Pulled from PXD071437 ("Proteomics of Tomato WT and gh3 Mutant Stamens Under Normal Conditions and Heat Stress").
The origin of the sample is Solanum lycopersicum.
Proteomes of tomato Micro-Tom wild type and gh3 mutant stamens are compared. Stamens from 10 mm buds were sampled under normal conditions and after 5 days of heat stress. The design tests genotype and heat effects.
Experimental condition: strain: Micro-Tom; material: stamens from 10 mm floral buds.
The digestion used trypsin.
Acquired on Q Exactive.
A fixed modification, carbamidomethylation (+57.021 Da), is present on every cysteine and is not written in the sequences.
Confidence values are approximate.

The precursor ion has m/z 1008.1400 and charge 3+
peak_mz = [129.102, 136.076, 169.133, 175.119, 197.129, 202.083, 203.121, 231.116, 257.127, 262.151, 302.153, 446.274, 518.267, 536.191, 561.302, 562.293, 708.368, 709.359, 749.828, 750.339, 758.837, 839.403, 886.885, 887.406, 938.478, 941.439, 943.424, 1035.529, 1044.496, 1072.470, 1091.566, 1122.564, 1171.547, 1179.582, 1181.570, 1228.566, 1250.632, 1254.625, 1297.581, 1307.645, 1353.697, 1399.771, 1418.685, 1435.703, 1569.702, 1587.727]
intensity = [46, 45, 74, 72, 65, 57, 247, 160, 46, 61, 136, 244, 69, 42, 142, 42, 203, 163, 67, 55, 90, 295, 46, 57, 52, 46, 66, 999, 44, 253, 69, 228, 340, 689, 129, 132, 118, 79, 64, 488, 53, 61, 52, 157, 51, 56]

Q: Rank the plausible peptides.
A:
#1 MVALFDHEEVGSNSAQGAGSPVMFDALSR	firm

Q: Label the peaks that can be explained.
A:
m/z 175.119: y(1)
m/z 262.151: y(2)
m/z 446.274: y(4)
m/z 561.302: y(5)
m/z 708.368: y(6)
m/z 839.403: y(7)
m/z 938.478: y(8)
m/z 1035.529: y(9)
m/z 518.267: y(9)^2
m/z 1122.564: y(10)
m/z 1179.582: y(11)
m/z 1250.632: y(12)
m/z 1307.645: y(13)
m/z 1435.703: y(14)
m/z 231.116: b(2)
m/z 302.153: b(3)
m/z 943.424: b(8)
m/z 1072.470: b(9)
m/z 1171.547: b(10)
m/z 1228.566: b(11)
m/z 758.837: b(14)^2
m/z 1587.727: b(15)
m/z 886.885: b(17)^2
m/z 1418.685: y(14)-17
m/z 709.359: y(14)-18^2
m/z 1297.581: b(12)-18
m/z 749.828: b(14)-18^2
m/z 750.339: b(14)-17^2
m/z 1569.702: b(15)-18
m/z 203.121: a(2)
m/z 169.133: int. PV-28
m/z 197.129: int. PV
m/z 202.083: int. SN

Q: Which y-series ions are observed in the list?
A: y1, y2, y4, y5, y6, y7, y8, y9, y10, y11, y12, y13 and y14.

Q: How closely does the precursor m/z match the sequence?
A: The expected m/z is 1008.1393, making the error +0.7 ppm.

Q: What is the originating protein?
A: Aspartyl aminopeptidase (A0A3Q7FNP5), residues 299 to 327.

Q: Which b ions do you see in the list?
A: b2, b3, b8, b9, b10, b11, b14, b15 and b17.